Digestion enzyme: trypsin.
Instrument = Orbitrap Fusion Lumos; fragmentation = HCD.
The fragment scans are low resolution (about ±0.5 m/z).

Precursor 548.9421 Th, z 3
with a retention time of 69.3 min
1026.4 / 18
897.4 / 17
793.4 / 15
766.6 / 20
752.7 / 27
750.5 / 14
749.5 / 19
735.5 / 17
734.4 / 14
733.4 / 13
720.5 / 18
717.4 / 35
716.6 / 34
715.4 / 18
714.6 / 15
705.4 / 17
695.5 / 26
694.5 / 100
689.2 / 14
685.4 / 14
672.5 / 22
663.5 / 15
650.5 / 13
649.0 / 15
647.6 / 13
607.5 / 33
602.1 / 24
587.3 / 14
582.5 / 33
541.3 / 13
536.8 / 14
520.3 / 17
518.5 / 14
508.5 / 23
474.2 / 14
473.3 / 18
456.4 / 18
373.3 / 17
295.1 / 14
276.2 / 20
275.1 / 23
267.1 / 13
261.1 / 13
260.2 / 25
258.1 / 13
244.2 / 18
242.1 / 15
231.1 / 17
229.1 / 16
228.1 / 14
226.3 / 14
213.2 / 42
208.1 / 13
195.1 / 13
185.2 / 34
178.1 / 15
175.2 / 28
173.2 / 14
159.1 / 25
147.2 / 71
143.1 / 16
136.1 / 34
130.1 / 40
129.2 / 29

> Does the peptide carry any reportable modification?
Yes; acetylation on the N-terminus.

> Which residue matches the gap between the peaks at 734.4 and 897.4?
A difference of 163.0 is observed; it matches tyrosine (Y), residue mass 163.1.

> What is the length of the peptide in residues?
It contains 13 residues.

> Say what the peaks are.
{"147.2": "y1", "213.2": "a2", "130.1": "y1-NH3", "185.2": "b3²⁺", "136.1": "imm(Y)", "582.5": "y9²⁺", "752.7": "y12²⁺", "1026.4": "y8", "456.4": "b7²⁺", "897.4": "y7", "685.4": "b11²⁺", "734.4": "y6", "518.5": "y4", "258.1": "y2-H2O"}

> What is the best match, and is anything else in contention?
(+42.01)-VVQLHEYSEELEK (0.90)

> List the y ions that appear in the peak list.
y1, y4, y6, y7, y8, y9 and y12.

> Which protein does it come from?
Structural maintenance of chromosomes protein 1A (SMC1A, Q14683, Homo sapiens), residues 111 to 123; the same sequence is also encoded elsewhere (other genes: 1).

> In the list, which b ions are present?
b3, b7 and b11.

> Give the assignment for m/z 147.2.
That's y1 at m/z 147.2, in other words the last residue (K), charge 1+.